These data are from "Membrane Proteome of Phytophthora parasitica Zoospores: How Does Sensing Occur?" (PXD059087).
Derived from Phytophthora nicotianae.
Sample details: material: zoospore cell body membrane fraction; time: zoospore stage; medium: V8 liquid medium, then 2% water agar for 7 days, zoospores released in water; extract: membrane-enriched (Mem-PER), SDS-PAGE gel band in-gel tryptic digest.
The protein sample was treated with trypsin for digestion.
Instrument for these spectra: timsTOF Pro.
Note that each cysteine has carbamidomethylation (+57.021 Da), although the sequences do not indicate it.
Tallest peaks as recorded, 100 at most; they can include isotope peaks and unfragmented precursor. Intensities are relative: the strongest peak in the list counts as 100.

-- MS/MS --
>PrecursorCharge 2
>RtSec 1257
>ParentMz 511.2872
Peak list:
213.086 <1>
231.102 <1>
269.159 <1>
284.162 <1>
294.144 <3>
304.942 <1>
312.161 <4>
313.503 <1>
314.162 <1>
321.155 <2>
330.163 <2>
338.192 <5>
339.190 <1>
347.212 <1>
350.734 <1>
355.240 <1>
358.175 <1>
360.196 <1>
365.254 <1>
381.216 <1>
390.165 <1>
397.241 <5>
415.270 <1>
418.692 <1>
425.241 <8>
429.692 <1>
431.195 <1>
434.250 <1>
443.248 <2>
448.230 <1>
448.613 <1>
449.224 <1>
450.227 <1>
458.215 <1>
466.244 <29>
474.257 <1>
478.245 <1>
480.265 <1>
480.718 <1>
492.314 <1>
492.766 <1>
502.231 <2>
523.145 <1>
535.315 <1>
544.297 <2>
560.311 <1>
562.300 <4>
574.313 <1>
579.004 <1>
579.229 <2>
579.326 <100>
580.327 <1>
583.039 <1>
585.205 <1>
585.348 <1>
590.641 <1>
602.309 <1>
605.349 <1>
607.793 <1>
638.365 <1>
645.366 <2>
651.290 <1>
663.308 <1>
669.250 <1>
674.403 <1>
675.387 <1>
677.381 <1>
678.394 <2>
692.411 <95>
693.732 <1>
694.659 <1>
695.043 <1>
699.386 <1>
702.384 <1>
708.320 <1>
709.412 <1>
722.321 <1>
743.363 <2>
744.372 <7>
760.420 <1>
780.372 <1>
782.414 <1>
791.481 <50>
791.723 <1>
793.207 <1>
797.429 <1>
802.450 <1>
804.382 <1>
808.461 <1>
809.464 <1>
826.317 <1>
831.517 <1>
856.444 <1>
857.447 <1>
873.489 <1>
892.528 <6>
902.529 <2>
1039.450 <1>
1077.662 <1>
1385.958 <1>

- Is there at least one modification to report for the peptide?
  Negative.

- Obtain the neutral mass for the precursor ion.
  A neutral mass of 1020.560 Da follows from (m/z − 1.00728) × 2.

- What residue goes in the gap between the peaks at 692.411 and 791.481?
  The residue mass of valine (V) is 99.068, which matches the gap of 99.070.

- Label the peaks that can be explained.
  466.24 → y3 +QYR
579.33 → y4 +L
692.41 → y5 +I
791.48 → y6 +V
892.53 → y7 +T
231.10 → b2 +ET
330.16 → b3 +V
443.25 → b4 +I
321.16 → y2-NH3
448.23 → y3-H2O
562.30 → y4-NH3
675.39 → y5-NH3
338.19 → y5-NH3^2
213.09 → b2-H2O
425.24 → b4-H2O
580.33 → y4 M+1

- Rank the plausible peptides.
  ETVILQYR
Conf.: 99%
Alternatives: -